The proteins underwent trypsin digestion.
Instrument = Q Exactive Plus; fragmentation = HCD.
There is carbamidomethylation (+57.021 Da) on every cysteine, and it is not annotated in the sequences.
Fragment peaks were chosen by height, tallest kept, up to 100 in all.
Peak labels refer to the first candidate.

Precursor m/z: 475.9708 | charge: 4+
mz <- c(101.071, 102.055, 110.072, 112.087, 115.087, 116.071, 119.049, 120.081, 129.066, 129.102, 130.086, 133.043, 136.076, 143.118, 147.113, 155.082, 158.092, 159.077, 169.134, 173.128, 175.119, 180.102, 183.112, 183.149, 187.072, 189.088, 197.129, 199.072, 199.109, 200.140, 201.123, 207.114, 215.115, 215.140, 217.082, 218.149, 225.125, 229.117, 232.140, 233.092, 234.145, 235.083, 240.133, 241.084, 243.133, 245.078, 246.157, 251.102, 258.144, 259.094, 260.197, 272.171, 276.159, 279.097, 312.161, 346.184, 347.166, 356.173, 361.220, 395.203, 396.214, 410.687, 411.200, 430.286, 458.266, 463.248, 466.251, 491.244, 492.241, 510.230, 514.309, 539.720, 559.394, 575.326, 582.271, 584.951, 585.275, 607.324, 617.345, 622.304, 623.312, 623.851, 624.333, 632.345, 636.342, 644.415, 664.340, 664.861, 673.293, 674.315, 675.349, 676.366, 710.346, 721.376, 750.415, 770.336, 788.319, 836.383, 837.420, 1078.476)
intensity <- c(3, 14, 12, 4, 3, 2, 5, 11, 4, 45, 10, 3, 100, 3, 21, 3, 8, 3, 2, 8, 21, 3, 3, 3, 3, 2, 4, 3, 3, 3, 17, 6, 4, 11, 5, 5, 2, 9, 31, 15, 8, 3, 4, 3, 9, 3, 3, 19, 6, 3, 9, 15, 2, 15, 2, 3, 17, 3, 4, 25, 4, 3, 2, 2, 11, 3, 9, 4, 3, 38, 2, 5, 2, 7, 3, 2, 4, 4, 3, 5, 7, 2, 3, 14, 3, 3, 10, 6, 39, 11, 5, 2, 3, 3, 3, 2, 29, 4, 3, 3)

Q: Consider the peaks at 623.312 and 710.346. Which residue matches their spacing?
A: The gap comes to 87.034. The residue that fits is serine (S), residue mass 87.032.

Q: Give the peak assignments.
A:
imm(E)	102.055
imm(R-NH3)	112.087
imm(Y)	136.076
y1-NH3+	158.092
y1+	175.119
b2-NH3+	183.112
b2+	200.140
y2-NH3+	215.115
y2+	232.140
y5++	312.161
y3+	347.166
y4+	510.230
b9++	539.720
y5+	623.312
y6+	710.346

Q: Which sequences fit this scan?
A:
1. AKKDDM(+15.99)DEEISIYDGR [99%]